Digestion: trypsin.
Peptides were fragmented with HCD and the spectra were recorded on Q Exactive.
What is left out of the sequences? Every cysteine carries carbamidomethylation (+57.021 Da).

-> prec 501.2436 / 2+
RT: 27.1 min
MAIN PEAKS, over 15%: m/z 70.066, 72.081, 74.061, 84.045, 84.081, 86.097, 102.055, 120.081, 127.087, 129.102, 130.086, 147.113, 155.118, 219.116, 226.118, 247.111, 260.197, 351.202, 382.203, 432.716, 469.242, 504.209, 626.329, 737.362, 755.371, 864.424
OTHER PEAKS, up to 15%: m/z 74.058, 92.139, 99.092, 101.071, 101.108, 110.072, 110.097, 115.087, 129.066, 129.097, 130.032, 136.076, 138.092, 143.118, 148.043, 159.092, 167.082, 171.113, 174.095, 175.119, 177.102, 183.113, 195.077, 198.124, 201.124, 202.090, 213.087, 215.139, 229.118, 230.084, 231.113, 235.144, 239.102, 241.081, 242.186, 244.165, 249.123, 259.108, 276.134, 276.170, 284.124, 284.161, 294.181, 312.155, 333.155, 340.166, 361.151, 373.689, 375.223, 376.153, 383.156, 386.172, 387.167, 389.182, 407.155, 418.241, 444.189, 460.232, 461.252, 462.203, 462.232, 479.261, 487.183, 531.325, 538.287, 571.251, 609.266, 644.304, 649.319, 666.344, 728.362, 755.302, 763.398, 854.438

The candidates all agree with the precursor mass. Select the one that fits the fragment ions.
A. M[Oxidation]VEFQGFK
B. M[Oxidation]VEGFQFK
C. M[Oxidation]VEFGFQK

(A)
Series b and y, matched ions: 9 for A, 7 for B and 7 for C.

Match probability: 99%
Peak labels: 72.081 immonium V, 84.045 immonium E-H2O, 84.081 immonium K-NH3, 101.071 immonium Q, 101.108 immonium K, 102.055 immonium E, 120.081 immonium F, 129.102 y1-H2O, 130.086 y1-NH3, 147.113 y1, 183.113 b2-CH4SO, 219.116 a2, 247.111 b2, 276.170 y2-H2O, 294.181 y2, 312.155 b3-CH4SO, 333.155 int FQG, 351.202 y3, 376.153 b3, 461.252 y4-H2O, 462.232 y4-NH3, 469.242 prec-CH4SO++, 479.261 y4, 626.329 y5, 644.304 b6-CH4SO, 737.362 y6-H2O, 755.371 y6, 854.438 y7